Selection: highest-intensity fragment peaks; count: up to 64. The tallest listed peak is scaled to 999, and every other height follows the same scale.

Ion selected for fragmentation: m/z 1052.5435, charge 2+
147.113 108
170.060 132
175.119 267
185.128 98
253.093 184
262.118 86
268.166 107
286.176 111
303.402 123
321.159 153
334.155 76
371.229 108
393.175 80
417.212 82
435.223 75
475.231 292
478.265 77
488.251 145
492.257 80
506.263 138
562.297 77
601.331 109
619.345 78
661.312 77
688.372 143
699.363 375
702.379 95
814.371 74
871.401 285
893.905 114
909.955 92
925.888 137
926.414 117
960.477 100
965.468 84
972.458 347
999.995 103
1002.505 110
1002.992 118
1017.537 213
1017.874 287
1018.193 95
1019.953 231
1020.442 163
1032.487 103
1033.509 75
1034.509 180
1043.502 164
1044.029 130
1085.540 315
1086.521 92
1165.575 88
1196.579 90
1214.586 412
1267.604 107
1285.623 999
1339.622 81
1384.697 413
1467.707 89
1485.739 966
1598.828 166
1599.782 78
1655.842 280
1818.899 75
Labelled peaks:
m/z 1285.623: y11
m/z 1485.739: y13
m/z 1384.697: y12
m/z 1214.586: y10
m/z 699.363: y5
m/z 972.458: y8
m/z 1085.540: y9
m/z 871.401: y7
m/z 1655.842: y15
m/z 253.093: int(DH)
m/z 1598.828: y14
m/z 321.159: y2
m/z 488.251: b5-H2O
m/z 506.263: b5
m/z 1044.029: precursor-NH3²⁺
m/z 286.176: b3
m/z 601.331: b6-H2O
m/z 147.113: y1
m/z 371.229: int(GITV)
m/z 268.166: b3-H2O
m/z 1267.604: y11-H2O
m/z 960.477: y17²⁺
m/z 185.128: b2
m/z 702.379: b7-H2O
m/z 909.955: y16²⁺
m/z 1196.579: y10-H2O
m/z 1467.707: y13-H2O
m/z 417.212: y3-NH3
m/z 393.175: int(ATYG)
m/z 619.345: b6
m/z 478.265: a5
m/z 562.297: y4
m/z 1818.899: y16
m/z 435.223: int(TYGI)
Candidate: LATYGITVAELTGDHQLC[+71.0371]K, 0.99
Elemental formula: C92H150N24O30S
Precursor mass error: +2.6 ppm
Explained intensity: 64%
Bond coverage: 15 of 18
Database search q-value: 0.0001
Source protein: U5 small nuclear ribonucleoprotein 200 kDa helicase (SNRNP200, O75643)
Position in protein: 559-577
Taxon: Homo sapiens
Precursor neutral mass: 2103.072 Da

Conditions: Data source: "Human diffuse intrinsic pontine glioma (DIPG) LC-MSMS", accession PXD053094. Organism of origin: Homo sapiens. Sample conditions: material: anti-Flag immunoprecipitate from whole-cell lysate; extract: Flag affinity pull-down, SDS-PAGE gel bands. Protease for the digest: trypsin. Fragmentation: HCD; instrument: Q Exactive HF.